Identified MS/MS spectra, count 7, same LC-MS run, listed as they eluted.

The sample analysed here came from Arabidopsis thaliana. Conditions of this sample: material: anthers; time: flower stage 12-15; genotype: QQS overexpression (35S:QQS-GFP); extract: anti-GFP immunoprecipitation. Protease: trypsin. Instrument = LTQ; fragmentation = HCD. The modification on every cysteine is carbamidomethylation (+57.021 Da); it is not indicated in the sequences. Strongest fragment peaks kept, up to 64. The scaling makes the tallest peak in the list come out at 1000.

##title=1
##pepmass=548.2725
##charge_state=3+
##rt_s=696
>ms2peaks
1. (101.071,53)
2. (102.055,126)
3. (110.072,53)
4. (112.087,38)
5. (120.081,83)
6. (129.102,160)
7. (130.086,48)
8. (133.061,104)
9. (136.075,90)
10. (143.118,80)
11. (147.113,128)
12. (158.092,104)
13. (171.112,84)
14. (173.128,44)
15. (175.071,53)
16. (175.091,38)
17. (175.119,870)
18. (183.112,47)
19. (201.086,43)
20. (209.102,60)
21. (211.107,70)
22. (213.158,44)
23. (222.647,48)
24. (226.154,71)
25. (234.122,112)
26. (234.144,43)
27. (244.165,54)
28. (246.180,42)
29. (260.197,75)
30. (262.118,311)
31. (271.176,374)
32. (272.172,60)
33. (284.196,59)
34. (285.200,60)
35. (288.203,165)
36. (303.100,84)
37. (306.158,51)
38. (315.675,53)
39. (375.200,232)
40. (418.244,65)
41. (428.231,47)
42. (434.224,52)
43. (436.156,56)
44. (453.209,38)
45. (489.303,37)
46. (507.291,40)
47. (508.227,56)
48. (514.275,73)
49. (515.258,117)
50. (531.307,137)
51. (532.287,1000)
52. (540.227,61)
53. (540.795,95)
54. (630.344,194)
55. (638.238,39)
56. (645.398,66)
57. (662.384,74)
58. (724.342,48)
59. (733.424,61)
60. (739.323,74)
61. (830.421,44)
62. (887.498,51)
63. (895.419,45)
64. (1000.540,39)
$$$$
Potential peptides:
  VAGGGGGGAASAAEPVAESK	fairly confident
Precursor mass error: -0.1 ppm
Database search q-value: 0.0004
Measured neutral mass: 1641.796 Da
Annotation: 147.11 = y1 +K | 234.14 = y2 +S | 434.22 = y4 +AE | 630.34 = y6 +PV | 315.68 = y6++ | 830.42 = y8 +AE | 171.11 = b2 +VA | 129.10 = y1-H2O | 130.09 = y1-NH3 | 209.10 = y4-NH3++ | 724.34 = b11-H2O | 143.12 = a2 | 102.06 = imm. E

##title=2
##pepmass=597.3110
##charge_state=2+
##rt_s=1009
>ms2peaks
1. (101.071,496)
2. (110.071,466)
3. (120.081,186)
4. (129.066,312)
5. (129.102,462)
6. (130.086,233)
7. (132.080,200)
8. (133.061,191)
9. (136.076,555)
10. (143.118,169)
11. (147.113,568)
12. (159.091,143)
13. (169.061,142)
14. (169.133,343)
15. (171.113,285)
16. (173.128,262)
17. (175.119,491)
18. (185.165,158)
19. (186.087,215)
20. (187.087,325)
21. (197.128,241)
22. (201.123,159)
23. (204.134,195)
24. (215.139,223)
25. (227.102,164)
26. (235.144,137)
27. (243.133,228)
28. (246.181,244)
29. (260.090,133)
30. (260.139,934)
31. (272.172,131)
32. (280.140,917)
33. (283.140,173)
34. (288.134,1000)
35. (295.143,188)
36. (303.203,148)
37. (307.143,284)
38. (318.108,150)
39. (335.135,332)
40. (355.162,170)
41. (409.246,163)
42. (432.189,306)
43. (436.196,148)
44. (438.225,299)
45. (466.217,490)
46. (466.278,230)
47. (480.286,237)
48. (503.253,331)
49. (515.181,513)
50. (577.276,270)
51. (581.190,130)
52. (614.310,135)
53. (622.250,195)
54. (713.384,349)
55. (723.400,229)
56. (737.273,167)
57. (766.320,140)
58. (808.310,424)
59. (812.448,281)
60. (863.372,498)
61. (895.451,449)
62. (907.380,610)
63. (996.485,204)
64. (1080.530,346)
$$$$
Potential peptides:
  IGQGDSGVAYVK	confident
Precursor mass error: -1.1 ppm
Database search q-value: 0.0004
Measured neutral mass: 1192.607 Da
Annotation: 147.11 = y1 +K | 246.18 = y2 +V | 409.25 = y3 +Y | 480.29 = y4 +A | 723.40 = y7 +SGV | 895.45 = y9 +GD | 1080.53 = y11 +GQ | 171.11 = b2 +IG | 129.10 = y1-H2O | 130.09 = y1-NH3 | 503.25 = y10-H2O++ | 143.12 = a2 | 101.07 = imm. Q | 136.08 = imm. Y

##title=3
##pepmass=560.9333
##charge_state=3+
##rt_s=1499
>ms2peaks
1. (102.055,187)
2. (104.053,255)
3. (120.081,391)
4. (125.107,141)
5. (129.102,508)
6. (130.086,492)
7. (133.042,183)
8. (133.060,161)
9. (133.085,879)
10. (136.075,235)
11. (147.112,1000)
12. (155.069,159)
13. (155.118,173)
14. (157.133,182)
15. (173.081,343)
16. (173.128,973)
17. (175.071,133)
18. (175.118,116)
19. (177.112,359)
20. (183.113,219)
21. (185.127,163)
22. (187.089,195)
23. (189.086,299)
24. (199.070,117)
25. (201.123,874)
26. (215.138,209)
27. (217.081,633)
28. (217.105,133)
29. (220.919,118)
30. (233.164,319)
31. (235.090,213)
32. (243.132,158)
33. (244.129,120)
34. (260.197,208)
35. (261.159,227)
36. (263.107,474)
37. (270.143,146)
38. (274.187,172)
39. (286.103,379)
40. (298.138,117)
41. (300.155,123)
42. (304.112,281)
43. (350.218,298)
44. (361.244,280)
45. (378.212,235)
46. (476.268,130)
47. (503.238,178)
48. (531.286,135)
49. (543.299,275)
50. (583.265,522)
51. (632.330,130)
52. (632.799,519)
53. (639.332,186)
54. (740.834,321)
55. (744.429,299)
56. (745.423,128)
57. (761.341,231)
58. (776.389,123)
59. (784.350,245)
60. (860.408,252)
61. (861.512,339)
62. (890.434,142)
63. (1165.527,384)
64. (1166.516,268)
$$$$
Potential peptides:
  LSSEVGW[Dioxidation]NHYDTIK	fairly confident
Precursor mass error: -0.6 ppm
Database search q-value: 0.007
Measured neutral mass: 1679.778 Da
Annotation: 147.11 = y1 +K | 260.20 = y2 +I | 361.24 = y3 +T | 476.27 = y4 +D | 639.33 = y5 +Y | 776.39 = y6 +H | 890.43 = y7 +N | 1165.53 = y9 +GW[Dioxidation] | 583.27 = y9++ | 632.80 = y10++ +V | 740.83 = y12++ +SE | 784.35 = y13++ +S | 201.12 = b2 +LS | 129.10 = y1-H2O | 130.09 = y1-NH3 | 183.11 = b2-H2O | 270.14 = b3-H2O | 173.13 = a2 | 286.10 = internal SSE-H2O | 304.11 = internal SSE | 102.06 = imm. E | 136.08 = imm. Y

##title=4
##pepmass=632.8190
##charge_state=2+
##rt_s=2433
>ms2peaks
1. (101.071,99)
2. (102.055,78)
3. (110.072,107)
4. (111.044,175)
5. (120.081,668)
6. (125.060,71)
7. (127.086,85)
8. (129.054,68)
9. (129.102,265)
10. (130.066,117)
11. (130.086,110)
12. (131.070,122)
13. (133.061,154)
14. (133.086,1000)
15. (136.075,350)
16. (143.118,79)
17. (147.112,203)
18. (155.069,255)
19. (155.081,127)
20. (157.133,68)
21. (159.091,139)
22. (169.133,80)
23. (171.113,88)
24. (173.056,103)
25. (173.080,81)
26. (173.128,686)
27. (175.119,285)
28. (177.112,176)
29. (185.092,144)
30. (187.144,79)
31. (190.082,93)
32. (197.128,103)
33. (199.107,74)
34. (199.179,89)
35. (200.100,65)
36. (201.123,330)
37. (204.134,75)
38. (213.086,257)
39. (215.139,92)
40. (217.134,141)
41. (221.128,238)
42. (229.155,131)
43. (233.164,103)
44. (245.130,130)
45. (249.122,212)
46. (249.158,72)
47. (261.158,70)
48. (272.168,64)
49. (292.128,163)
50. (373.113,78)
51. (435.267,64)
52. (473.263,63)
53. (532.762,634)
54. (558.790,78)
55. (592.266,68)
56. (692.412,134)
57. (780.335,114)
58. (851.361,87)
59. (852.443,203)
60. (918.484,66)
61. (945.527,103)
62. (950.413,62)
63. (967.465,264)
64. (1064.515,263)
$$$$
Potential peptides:
  SIPDCSGLFLR	confident
Precursor mass error: -3.7 ppm
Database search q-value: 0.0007
Measured neutral mass: 1263.623 Da
Annotation: 175.12 = y1 +R | 435.27 = y3 +FL | 692.41 = y6 +SGL | 852.44 = y7 +C | 967.47 = y8 +D | 1064.52 = y9 +P | 532.76 = y9++ | 201.12 = b2 +SI | 173.13 = a2 | 120.08 = imm. F

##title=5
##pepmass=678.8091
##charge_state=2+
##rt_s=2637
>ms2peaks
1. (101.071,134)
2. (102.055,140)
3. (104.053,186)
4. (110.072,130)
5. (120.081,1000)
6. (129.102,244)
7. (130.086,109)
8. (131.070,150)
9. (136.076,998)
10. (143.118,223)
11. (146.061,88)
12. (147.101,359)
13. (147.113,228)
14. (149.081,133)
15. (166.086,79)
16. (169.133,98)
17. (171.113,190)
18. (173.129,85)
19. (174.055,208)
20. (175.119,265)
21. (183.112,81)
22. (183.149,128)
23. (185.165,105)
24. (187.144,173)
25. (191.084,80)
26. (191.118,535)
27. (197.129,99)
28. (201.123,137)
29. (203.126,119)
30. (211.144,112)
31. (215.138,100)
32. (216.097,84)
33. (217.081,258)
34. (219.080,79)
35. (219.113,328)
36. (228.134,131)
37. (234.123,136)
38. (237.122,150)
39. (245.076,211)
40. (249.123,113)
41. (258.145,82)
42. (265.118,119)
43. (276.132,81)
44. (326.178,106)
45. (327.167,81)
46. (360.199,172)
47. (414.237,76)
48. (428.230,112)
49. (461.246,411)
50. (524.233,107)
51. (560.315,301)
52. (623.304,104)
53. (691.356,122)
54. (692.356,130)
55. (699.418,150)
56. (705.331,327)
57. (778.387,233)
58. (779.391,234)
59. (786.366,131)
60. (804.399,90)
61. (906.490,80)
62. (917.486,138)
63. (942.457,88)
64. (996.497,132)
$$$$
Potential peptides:
  DEDPLYVFDDK with an M+1 precursor	fairly confident
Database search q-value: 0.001
Measured neutral mass: 1355.604 Da (M+1 peak)
Annotation: 147.11 = y1 +K | 524.23 = y4 +FDD | 623.30 = y5 +V | 786.37 = y6 +Y | 996.50 = y8 +PL | 245.08 = b2 +DE | 129.10 = y1-H2O | 130.09 = y1-NH3 | 217.08 = a2 | 102.06 = imm. E | 120.08 = imm. F | 136.08 = imm. Y

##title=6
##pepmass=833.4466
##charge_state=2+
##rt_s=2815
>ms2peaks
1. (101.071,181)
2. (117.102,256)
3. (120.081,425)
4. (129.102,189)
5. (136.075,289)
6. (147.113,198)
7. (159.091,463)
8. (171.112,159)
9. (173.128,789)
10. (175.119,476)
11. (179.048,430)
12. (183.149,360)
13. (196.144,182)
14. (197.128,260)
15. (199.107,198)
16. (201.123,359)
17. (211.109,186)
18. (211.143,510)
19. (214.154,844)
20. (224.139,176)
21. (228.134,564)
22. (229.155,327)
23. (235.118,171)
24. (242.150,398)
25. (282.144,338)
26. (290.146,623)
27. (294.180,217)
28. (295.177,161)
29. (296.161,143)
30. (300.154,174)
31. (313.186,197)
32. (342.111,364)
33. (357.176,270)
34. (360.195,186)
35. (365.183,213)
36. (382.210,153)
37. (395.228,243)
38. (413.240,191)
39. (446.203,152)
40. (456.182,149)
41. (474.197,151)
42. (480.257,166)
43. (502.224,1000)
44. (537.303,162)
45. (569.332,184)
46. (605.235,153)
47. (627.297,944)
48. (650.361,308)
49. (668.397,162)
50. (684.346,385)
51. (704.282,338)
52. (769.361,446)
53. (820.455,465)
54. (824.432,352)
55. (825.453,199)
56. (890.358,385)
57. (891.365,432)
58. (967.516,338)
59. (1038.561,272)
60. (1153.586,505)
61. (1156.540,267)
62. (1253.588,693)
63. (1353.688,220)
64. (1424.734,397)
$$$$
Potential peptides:
  QIASIDAFGLSTTSVR	fairly confident
Precursor mass error: +3.2 ppm
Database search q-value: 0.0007
Measured neutral mass: 1664.879 Da
Annotation: 175.12 = y1 +R | 820.46 = y8 | 967.52 = y9 +F | 1038.56 = y10 +A | 1153.59 = y11 +D | 1353.69 = y13 +SI | 1424.73 = y14 +A | 242.15 = b2 +QI | 313.19 = b3 +A | 224.14 = b2-H2O | 295.18 = b3-H2O | 296.16 = b3-NH3 | 382.21 = b4-H2O | 101.07 = a1 | 214.15 = a2 | 824.43 = prec-H2O++ | 300.15 = internal IDA | 120.08 = imm. F

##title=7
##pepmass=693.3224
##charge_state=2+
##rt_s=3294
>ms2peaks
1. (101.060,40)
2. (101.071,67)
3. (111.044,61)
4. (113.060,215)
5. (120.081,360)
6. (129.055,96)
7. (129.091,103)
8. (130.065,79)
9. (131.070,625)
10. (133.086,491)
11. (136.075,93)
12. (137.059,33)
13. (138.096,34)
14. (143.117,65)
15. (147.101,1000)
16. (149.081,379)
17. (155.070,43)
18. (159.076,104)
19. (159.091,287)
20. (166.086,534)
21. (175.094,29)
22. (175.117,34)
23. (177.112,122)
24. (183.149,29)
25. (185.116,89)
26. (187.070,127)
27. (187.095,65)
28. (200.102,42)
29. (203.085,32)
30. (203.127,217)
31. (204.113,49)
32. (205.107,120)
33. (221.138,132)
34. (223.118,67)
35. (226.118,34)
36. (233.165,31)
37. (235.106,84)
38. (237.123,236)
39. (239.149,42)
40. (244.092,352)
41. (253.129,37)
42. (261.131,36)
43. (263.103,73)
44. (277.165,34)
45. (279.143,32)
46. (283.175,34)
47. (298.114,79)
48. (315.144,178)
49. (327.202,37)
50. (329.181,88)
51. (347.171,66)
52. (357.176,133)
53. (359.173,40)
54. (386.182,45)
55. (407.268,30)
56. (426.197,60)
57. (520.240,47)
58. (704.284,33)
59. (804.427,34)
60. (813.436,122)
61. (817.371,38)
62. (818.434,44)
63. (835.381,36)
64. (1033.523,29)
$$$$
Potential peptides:
  DAGLYDSIWQAF	confident
Precursor mass error: +0.2 ppm
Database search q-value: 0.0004
Measured neutral mass: 1384.630 Da
Annotation: 166.09 = y1 +F | 237.12 = y2 +A | 187.07 = b2 +DA | 244.09 = b3 +G | 357.18 = b4 +L | 520.24 = b5 +Y | 835.38 = b8 +DSI | 347.17 = y3-H2O | 704.28 = b7-H2O | 817.37 = b8-H2O | 159.08 = a2 | 329.18 = a4 | 386.18 = internal WQA | 101.07 = imm. Q | 120.08 = imm. F | 136.08 = imm. Y | 159.09 = imm. W